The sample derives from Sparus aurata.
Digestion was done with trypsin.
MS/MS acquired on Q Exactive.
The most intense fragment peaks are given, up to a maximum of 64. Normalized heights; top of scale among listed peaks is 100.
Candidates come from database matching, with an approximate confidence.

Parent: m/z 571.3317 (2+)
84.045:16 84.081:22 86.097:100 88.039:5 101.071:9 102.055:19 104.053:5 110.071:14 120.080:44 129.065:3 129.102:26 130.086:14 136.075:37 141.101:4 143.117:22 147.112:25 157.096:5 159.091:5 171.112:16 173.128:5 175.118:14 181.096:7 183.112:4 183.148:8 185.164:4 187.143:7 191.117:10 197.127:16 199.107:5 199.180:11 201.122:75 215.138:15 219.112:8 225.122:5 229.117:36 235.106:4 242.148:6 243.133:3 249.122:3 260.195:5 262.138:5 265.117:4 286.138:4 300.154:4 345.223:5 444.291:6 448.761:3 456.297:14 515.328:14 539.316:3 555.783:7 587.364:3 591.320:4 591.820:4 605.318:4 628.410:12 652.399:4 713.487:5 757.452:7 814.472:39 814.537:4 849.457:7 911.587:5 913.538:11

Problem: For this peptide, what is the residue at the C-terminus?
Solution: Arginine, i.e. R.

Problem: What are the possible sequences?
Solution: DLVGELAVAVR
Est. probability: 99%
Alternative assignments: none

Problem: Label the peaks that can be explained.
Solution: Imm-L/I at 86.097 | a2 at 201.122 | y8 at 814.472 | b2 at 229.117 | Imm-E at 102.055 | Imm-E-H2O at 84.045 | y1 at 175.118 | y5 at 515.328 | y6 at 628.410 | y9 at 913.538 | y7 at 757.452 | internal AVA at 242.148 | y4 at 444.291 | y3 at 345.223 | a1 at 88.039 | internal GEL at 300.154 | internal VGE at 286.138 | y9-NH3^2 at 448.761

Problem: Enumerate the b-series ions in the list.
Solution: b2.